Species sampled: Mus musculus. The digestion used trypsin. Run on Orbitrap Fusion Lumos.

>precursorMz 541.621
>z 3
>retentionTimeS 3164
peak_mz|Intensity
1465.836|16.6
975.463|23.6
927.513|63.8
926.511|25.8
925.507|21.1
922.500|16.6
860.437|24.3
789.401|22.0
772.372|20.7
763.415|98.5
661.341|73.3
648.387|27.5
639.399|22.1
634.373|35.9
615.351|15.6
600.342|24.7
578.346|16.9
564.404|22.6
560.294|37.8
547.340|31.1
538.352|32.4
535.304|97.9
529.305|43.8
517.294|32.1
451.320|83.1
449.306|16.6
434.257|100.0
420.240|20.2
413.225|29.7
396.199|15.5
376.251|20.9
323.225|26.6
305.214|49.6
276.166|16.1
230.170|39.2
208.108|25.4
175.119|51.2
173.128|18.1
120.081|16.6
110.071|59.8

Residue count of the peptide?
Peptide length = 11 residues.

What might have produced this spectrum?
* [TMTpro]-ETLDAQTFHTR (0.99)

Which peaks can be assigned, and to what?
110.071 imm(H)
120.081 imm(F)
175.119 y1
276.166 y2
305.214 cleaved tag
396.199 y3-NH3
413.225 y3
434.257 b1
517.294 b2-H2O
535.304 b2
560.294 y4
648.387 b3
661.341 y5
763.415 b4
772.372 y6-NH3
789.401 y6
860.437 y7
975.463 y8

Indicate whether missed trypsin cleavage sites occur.
There are none.

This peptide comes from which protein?
Hepatocyte growth factor receptor (Met, P16056), residues 266 to 276.

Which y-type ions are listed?
y1, y2, y3, y4, y5, y6, y7 and y8.

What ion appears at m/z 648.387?
For m/z 648.387, the assignment is b3: the first 3 residues (ETL), charge 1+.